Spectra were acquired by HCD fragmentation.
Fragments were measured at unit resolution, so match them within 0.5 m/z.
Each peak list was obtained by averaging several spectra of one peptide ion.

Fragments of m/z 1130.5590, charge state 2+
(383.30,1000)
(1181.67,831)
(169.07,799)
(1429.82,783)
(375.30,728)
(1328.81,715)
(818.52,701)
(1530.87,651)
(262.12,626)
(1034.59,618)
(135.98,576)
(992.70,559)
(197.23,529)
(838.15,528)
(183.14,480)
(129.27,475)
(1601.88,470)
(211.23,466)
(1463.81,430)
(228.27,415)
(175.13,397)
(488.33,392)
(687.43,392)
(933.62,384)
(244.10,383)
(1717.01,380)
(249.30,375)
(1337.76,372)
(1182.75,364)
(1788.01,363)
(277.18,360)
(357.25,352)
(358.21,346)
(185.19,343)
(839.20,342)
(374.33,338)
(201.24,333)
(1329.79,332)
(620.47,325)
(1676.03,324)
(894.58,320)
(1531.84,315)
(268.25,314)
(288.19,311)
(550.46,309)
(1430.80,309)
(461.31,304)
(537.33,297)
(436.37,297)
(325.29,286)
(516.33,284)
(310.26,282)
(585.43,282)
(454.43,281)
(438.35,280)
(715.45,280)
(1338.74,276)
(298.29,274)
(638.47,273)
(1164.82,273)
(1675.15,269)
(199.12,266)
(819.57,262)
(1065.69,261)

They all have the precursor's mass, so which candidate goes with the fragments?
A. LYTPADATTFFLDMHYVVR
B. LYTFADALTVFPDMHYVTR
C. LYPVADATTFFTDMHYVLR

C fits best.

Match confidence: almost certain, 99%
Peak annotations:
175.13 y1
249.30 a2
277.18 b2
288.19 y2
374.33 b3
516.33 a5
550.46 y4
687.43 y5
715.45 y11++
818.52 y6
819.57 y6 isotope
894.58 y15++
933.62 y7
992.70 y17++
1034.59 y8
1181.67 y9
1182.75 y9 isotope
1328.81 y10
1329.79 y10 isotope
1429.82 y11
1430.80 y11 isotope
1530.87 y12
1531.84 y12 isotope
1601.88 y13
1717.01 y14
1788.01 y15